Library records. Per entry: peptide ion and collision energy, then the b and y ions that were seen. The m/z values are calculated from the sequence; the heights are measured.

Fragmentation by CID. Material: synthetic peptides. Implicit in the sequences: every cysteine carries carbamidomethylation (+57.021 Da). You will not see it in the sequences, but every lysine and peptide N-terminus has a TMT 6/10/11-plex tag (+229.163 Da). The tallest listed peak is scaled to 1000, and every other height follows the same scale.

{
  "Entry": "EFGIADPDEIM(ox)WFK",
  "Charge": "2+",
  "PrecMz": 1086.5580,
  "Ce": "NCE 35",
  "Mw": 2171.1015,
  "mz": [359.2128, 376.2757, 506.2812, 523.3442, 563.3027, 655.8362, 676.3867, 709.4235, 747.4238, 748.8683, 856.4589, 862.4508, 969.5429, 1074.5305, 1098.5856, 1203.5731, 1310.6653, 1316.6571, 1425.6921, 1463.6925, 1496.7292, 1666.8348, 1796.8403],
  "intensity": [30, 30, 30, 30, 60, 15, 104, 45, 75, 30, 30, 1000, 30, 104, 60, 30, 582, 45, 60, 15, 60, 30, 30],
  "ion": ["b1", "y1", "b2", "y2", "b3", "y8^2", "b4", "y3", "b5", "y10^2", "y4", "b6", "y5", "b8", "y6", "b9", "y8", "b10", "y9", "b11", "y10", "y12", "b13"]
}

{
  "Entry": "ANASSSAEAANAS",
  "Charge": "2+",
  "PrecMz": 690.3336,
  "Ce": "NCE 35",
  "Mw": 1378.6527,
  "mz": [486.2874, 573.3194, 633.2839, 660.3514, 818.4205, 947.4631, 1018.5002, 1089.5374],
  "intensity": [250, 250, 500, 500, 500, 1000, 750, 1000],
  "ion": ["b3", "b4", "y7", "b5", "b7", "b8", "b9", "b10"]
}

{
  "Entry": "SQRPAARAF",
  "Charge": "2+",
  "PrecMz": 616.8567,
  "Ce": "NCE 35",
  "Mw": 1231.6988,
  "mz": [237.1234, 317.2022, 349.7110, 385.2296, 393.2245, 394.7299, 420.7481, 445.2608, 458.7592, 464.2616, 498.7986, 534.3172, 535.2987, 601.3619, 632.3515, 698.4147, 769.4518, 788.4526, 840.4889, 916.5112],
  "intensity": [20, 61, 20, 20, 71, 41, 51, 102, 71, 51, 939, 367, 1000, 500, 714, 10, 31, 71, 92, 31],
  "ion": ["y2", "b1", "b4^2", "b5^2", "y3", "y7^2", "b6^2", "b2", "y8^2", "y4", "b7^2", "b8^2", "y5", "b3", "y6", "b4", "b5", "y7", "b6", "y8"]
}

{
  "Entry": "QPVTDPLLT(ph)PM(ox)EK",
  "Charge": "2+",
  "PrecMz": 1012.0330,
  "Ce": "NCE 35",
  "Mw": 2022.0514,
  "mz": [358.2288, 376.2757, 505.3183, 554.3500, 627.3243, 652.3537, 655.3976, 749.4065, 770.4246, 784.8959, 833.4222, 930.4205, 980.5614, 1093.6455, 1156.5886, 1253.6414, 1469.7161, 1568.7844, 1647.7903, 1665.8372],
  "intensity": [100, 120, 30, 40, 20, 20, 40, 540, 820, 70, 60, 260, 1000, 110, 170, 270, 10, 40, 20, 30],
  "ion": ["b1", "y1", "y2", "b3", "y8^2", "y3", "b4", "y4", "b5", "y11^2", "y12^2", "y5", "b7", "b8", "y7", "y8", "y10", "y11", "b12", "y12"]
}

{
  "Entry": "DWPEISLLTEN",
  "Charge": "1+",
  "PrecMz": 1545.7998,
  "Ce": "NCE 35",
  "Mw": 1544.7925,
  "mz": [531.2765, 628.3292, 757.3718, 870.4559, 957.4879, 1015.5306, 1070.5720, 1183.6560, 1201.6100, 1284.7037, 1413.7463],
  "intensity": [200, 30, 410, 500, 370, 60, 550, 1000, 160, 300, 540],
  "ion": ["b2", "b3", "b4", "b5", "b6", "y9", "b7", "b8", "y10", "b9", "b10"]
}

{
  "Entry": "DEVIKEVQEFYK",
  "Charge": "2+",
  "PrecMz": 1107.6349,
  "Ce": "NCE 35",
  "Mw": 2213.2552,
  "mz": [345.1971, 376.2757, 474.2397, 539.3391, 573.3082, 586.3135, 636.3842, 686.4075, 700.4135, 764.9348, 815.4501, 821.4844, 838.4690, 871.0187, 920.0007, 935.5400, 943.5087, 1042.5770, 1043.6501, 1171.6196, 1172.6927, 1271.7611, 1399.8197, 1528.8623, 1641.9617, 1675.9307, 1741.0300, 1838.9940, 1870.0726],
  "intensity": [100, 220, 230, 270, 250, 60, 30, 660, 110, 410, 270, 210, 220, 310, 100, 1000, 310, 490, 700, 410, 730, 320, 260, 710, 160, 220, 70, 170, 70],
  "ion": ["b1", "y1", "b2", "y2", "b3", "y7^2", "b7^2", "y3", "b8^2", "b9^2", "y4", "y9^2", "b10^2", "y10^2", "b11^2", "y11^2", "y5", "y6", "b5", "y7", "b6", "b7", "b8", "b9", "y9", "b10", "y10", "b11", "y11"]
}

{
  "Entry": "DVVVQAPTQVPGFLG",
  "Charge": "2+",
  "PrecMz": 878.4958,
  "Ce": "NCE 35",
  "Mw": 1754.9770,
  "mz": [345.1971, 444.2656, 490.2660, 543.3340, 589.3344, 642.4024, 717.3930, 770.4610, 818.4407, 841.4981, 915.4935, 986.5306, 1039.5985, 1114.5891, 1167.6571, 1213.6576, 1266.7255],
  "intensity": [20, 10, 420, 80, 110, 80, 30, 160, 30, 530, 210, 110, 30, 90, 170, 60, 1000],
  "ion": ["b1", "b2", "y5", "b3", "y6", "b4", "y7", "b5", "y8", "b6", "y9", "y10", "b8", "y11", "b9", "y12", "b10"]
}

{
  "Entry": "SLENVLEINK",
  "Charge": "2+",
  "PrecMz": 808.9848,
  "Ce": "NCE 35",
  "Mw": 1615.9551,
  "mz": [317.2022, 376.2757, 423.2683, 430.2863, 472.8026, 490.3187, 529.8240, 559.3289, 594.3453, 603.4027, 650.8873, 673.3718, 732.4453, 772.4402, 845.5294, 885.5243, 944.5978, 1014.5669, 1058.6407, 1127.6510, 1187.6833, 1241.6938, 1300.7673],
  "intensity": [145, 1000, 13, 171, 105, 579, 92, 513, 53, 658, 92, 474, 631, 803, 671, 474, 224, 645, 355, 421, 224, 434, 171],
  "ion": ["b1", "y1", "y5^2", "b2", "y6^2", "y2", "y7^2", "b3", "y8^2", "y3", "y9^2", "b4", "y4", "b5", "y5", "b6", "y6", "b7", "y7", "b8", "y8", "b9", "y9"]
}

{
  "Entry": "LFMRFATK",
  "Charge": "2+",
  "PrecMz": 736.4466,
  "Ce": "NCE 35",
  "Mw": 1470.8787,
  "mz": [343.2543, 376.2757, 426.2687, 462.7700, 477.3234, 490.3227, 491.7889, 498.2885, 548.3605, 548.8124, 565.3231, 621.3632, 695.4290, 777.4643, 851.5300, 924.5327, 982.5706, 995.5698, 1096.6174, 1129.6389],
  "intensity": [342, 1000, 26, 105, 342, 500, 158, 53, 342, 158, 211, 395, 842, 368, 158, 79, 158, 158, 316, 474],
  "ion": ["b1", "y1", "y5^2", "b5^2", "y2", "b2", "y6^2", "b6^2", "y3", "b7^2", "y7^2", "b3", "y4", "b4", "y5", "b5", "y6", "b6", "b7", "y7"]
}

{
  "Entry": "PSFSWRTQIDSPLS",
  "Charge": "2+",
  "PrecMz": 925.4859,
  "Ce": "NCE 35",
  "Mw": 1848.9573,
  "mz": [316.1867, 403.2187, 414.2550, 561.3234, 610.3247, 648.3555, 666.8668, 724.3802, 759.3883, 767.8962, 816.4226, 834.4348, 860.4360, 872.9647, 990.5359, 1016.5371, 1202.6165, 1219.6421, 1289.6484, 1332.7262, 1447.7532, 1534.7852],
  "intensity": [10, 10, 10, 20, 50, 20, 30, 1000, 30, 120, 70, 20, 20, 210, 10, 20, 30, 20, 40, 10, 40, 80],
  "ion": ["y3", "y4", "b2", "b3", "b8^2", "b4", "b9^2", "b10^2", "y7", "b11^2", "b12^2", "b5", "y8", "b13^2", "b6", "y9", "y10", "b8", "y11", "b9", "b10", "b11"]
}